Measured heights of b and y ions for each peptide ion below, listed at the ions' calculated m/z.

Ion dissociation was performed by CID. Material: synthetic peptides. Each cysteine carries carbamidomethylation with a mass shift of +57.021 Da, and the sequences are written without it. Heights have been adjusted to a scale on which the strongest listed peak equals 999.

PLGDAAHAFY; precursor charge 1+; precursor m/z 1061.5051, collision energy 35
383.19 | 40 b4
454.23 | 20 b5
525.27 | 40 b6
537.25 | 110 y4
608.28 | 40 y5
662.33 | 390 b7
679.32 | 90 y6
733.36 | 799 b8
794.35 | 20 y7
851.37 | 130 y8
880.43 | 999 b9
964.45 | 20 y9

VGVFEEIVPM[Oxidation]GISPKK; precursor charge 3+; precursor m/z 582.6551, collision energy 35
256.17 | 50 b3
403.23 | 20 b4
459.29 | 30 y4
486.78 | 70 y9^2
532.28 | 20 b5
543.32 | 60 y10^2
607.84 | 130 y11^2
629.40 | 20 y6
661.32 | 20 b6
672.37 | 300 y12^2
745.90 | 999 y13^2
774.40 | 100 b7
776.43 | 10 y7
795.43 | 410 y14^2
823.94 | 629 y15^2
873.47 | 220 b8

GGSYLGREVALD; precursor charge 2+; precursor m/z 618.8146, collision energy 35
247.13 | 80 y2
318.17 | 50 y3
460.24 | 40 b9^2
478.23 | 50 b5
495.75 | 250 b10^2
518.28 | 20 y9^2
546.28 | 10 y5
552.30 | 999 b11^2
561.79 | 10 y10^2
590.30 | 40 y11^2
691.35 | 30 b7
702.38 | 10 y6
759.40 | 110 y7
820.39 | 30 b8
872.48 | 30 y8
919.46 | 230 b9
990.50 | 370 b10

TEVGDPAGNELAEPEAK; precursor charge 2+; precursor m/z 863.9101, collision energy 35
330.17 | 40 b3
444.25 | 480 y4
502.21 | 190 b5
573.29 | 140 y5
613.31 | 220 y12^2
644.33 | 160 y6
670.30 | 110 b7
699.33 | 70 y14^2
727.33 | 30 b8
748.86 | 569 y15^2
757.41 | 110 y7
813.39 | 10 y16^2
841.37 | 40 b9
886.45 | 70 y8
970.41 | 50 b10
1000.49 | 60 y9
1057.52 | 220 y10
1083.50 | 80 b11
1128.55 | 50 y11
1154.53 | 130 b12
1225.61 | 999 y12
1283.57 | 460 b13
1340.63 | 60 y13
1397.65 | 190 y14
1496.72 | 30 y15
1509.67 | 30 b15
1580.71 | 20 b16

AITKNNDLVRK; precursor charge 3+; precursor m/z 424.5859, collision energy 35
147.11 | 40 y1
185.13 | 90 b2
201.64 | 10 y3^2
258.19 | 170 y4^2
264.66 | 30 b5^2
286.18 | 10 b3
303.21 | 40 y2
372.72 | 30 y6^2
379.20 | 30 b7^2
402.28 | 160 y3
414.27 | 30 b4
429.74 | 20 y7^2
435.74 | 10 b8^2
485.27 | 80 b9^2
493.79 | 679 y8^2
515.37 | 90 y4
528.31 | 40 b5
544.31 | 999 y9^2
563.32 | 80 b10^2
600.86 | 70 y10^2
630.39 | 10 y5
757.38 | 90 b7
858.48 | 20 y7

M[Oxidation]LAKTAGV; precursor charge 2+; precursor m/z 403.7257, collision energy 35
118.09 | 23 y1
175.11 | 114 y2
261.13 | 295 b2
332.16 | 136 b3
345.19 | 114 b7^2
347.19 | 250 y4
475.29 | 227 y5
546.32 | 999 y6
561.31 | 23 b5
632.34 | 159 b6
659.41 | 68 y7
689.37 | 159 b7